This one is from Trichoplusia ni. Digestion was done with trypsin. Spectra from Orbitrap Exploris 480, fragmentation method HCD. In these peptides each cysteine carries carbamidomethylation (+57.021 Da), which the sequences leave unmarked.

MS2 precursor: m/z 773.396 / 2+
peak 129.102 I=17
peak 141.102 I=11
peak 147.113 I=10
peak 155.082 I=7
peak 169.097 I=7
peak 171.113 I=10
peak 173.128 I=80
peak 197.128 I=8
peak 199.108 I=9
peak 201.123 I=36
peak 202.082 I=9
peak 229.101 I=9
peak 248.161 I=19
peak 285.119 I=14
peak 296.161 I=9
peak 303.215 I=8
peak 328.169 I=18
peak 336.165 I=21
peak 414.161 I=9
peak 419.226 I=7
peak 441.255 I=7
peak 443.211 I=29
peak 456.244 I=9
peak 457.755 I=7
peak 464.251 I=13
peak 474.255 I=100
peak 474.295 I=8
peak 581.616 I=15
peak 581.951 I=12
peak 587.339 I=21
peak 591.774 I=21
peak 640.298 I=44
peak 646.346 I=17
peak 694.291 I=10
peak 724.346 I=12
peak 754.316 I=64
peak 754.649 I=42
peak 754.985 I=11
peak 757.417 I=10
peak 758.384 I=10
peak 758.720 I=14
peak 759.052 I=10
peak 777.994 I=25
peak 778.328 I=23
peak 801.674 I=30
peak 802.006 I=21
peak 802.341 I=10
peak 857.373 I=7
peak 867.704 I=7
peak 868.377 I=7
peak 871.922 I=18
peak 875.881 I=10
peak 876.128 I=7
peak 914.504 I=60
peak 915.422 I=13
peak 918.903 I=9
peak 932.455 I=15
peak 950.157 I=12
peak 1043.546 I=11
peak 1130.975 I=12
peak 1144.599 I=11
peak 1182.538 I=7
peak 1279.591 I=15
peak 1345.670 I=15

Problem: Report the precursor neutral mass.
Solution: The value is 1544.777 Da, the product of (m/z − 1.00728) and 2.

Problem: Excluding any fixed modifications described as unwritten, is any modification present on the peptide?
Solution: No.

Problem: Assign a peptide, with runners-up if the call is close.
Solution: TVSNTEPMVIPETK (99%)

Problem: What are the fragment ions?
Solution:
147.11 → y1
248.16 → y2
474.26 → y4
587.34 → y5
914.50 → y8
457.76 → y8^2
1043.55 → y9
1144.60 → y10
1345.67 → y12
201.12 → b2
129.10 → y1-18
456.24 → y4-18
173.13 → a2
328.17 → int(PMV)
441.26 → int(PMVI)

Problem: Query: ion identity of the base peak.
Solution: Peak m/z 474.255 -> y4: the last 4 residues (PETK), charge 1+.

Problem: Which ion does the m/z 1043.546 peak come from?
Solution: The peak at m/z 1043.546 comes from y9, that is, the last 9 residues (EPMVIPETK), charge 1+.

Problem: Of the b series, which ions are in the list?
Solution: b2.

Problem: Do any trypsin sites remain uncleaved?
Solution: Zero.